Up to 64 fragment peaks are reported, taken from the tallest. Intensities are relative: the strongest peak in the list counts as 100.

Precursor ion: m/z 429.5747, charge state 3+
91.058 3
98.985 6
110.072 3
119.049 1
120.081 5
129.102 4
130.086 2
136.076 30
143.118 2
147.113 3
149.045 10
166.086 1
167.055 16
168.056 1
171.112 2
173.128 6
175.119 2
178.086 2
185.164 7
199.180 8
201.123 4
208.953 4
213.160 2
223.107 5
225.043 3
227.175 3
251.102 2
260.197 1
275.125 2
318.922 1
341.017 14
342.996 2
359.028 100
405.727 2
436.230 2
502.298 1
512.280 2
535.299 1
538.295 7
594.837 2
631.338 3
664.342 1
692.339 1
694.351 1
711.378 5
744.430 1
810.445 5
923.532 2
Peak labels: 147.113 (y1), 512.280 (y4), 711.378 (y6), 810.445 (y7), 405.727 (y7²⁺), 923.532 (y8), 251.102 (b2), 129.102 (y1-H2O), 130.086 (y1-NH3), 694.351 (y6-NH3), 223.107 (a2), 436.230 (int(VAQH)), 110.072 (immonium H), 136.076 (immonium Y)
Interpretation: YSLIVAQHVEK
Probability correct: 0.99
Runners-up: none
Chemical formula: C59H95N15O17
Protein: Golgin subfamily A member 4 (GOLGA4, Q13439)
Species: Homo sapiens
Precursor neutral mass: 1285.702 Da
Order not shown by the fragments: Y1-S2, A6-Q7, H8-E10

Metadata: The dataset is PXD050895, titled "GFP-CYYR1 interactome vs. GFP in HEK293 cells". The origin of the sample is Homo sapiens. The sample: strain: HEK293; material: cell lysate; extract: GFP-Trap affinity pull-down. Digest: trypsin. Instrument and fragmentation method: Q Exactive HF-X, HCD.